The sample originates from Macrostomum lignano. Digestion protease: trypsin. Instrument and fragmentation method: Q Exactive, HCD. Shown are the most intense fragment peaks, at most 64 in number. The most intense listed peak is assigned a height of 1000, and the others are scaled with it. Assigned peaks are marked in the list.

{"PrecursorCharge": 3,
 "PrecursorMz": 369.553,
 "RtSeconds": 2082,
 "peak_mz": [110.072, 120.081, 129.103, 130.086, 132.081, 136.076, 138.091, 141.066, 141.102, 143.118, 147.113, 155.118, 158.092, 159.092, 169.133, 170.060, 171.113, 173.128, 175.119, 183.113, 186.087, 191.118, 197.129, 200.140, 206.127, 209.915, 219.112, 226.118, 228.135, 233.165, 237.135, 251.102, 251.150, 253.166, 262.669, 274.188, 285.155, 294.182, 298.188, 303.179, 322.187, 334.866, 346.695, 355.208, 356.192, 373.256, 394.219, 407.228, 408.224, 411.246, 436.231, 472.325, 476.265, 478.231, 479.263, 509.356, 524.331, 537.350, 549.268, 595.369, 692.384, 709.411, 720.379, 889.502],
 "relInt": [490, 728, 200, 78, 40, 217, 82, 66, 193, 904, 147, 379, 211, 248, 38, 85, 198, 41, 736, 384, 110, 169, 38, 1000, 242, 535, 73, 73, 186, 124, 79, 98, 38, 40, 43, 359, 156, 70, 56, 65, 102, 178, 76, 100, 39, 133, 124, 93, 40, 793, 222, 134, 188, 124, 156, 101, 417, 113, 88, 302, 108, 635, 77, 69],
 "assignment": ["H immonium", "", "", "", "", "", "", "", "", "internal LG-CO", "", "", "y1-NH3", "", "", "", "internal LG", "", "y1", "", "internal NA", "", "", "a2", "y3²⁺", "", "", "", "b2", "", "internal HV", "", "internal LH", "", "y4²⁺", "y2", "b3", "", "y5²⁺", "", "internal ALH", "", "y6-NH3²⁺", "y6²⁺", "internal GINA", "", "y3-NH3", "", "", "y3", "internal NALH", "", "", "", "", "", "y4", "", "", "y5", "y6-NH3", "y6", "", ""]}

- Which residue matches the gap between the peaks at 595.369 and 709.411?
  With a residue mass of 114.043, asparagine (N) matches the gap of 114.042.

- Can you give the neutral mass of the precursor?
  1105.637 Da, where the mass equals 3 times (m/z − 1.00728).

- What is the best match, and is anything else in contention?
  NLGINALHVR
Certainty: very high
Alternatives: n/a

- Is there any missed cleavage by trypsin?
  None were missed.